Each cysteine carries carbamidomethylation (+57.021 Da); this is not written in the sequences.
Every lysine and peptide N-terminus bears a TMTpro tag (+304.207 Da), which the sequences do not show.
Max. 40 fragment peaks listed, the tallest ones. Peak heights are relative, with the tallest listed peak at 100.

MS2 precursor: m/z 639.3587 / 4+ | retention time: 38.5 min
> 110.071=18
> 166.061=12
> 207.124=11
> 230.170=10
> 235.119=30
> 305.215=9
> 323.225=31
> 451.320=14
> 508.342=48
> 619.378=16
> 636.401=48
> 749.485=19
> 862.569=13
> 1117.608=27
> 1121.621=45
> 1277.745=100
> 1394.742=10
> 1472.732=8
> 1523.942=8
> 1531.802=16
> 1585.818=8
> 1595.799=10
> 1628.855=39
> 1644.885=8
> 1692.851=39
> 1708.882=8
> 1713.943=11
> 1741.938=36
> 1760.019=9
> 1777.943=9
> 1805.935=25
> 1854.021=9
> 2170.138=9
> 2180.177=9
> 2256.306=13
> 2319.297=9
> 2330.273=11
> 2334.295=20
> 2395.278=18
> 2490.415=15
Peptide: PHM[Oxidation]TEDNKDLIQGK [0.85]
Molecular formula: C92[13C]21H187N23[15N]6O34S | Share of listed intensity explained: 42% | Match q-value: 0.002 | Protein: Protein disulfide-isomerase A3 (Pdia3, P11598) | Position in protein: 245-258 | Species: Rattus norvegicus | Measured neutral mass: 2553.406 Da | Order taken from the database: P1-D6, N7-D9
Interpreted peaks: 110.071: imm(H); 305.215: cleaved tag; 451.320: y(1); 508.342: y(2); 619.378: y(3)-NH3; 636.401: y(3); 749.485: y(4); 862.569: y(5); 1523.942: y(8); 1628.855: b(9)-CH4SO; 1692.851: b(9); 1741.938: b(10)-CH4SO; 1777.943: a(10); 1805.935: b(10)

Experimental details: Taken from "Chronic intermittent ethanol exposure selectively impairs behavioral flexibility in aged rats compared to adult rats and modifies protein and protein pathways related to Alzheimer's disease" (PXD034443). Organism of origin: Rattus norvegicus. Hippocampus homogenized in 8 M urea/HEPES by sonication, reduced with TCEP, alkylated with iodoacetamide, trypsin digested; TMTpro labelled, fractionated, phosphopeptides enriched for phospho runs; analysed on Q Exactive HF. Recorded for this sample: material: hippocampus; time: young adult (8 weeks old at start); tmt mix: ethanol gavage and water gavage rats; fraction: 2. Protease for the digest: trypsin. Instrument used: Q Exactive HF.